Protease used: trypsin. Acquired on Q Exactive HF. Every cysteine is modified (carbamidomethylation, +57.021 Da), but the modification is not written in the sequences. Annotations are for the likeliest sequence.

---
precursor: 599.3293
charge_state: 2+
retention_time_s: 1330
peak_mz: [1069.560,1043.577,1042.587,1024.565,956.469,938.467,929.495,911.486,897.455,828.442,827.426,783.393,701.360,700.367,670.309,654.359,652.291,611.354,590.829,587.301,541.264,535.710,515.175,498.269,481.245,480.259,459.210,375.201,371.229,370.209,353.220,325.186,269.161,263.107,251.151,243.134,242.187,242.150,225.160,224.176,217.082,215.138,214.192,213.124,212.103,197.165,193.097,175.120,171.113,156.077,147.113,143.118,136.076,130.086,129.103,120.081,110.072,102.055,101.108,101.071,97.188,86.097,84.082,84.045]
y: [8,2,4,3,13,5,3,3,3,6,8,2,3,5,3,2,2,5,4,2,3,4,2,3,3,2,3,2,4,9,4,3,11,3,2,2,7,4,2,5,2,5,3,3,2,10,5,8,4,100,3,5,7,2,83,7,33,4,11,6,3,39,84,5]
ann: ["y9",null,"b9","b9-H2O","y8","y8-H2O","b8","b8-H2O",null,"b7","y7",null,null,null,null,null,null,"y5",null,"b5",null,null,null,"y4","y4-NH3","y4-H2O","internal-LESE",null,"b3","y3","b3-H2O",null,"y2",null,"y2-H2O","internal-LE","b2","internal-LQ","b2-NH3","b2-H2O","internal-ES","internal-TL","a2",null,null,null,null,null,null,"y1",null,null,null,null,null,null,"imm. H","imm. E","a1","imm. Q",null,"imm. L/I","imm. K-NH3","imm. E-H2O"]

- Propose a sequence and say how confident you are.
  KLESELQTLH (prob. 0.99)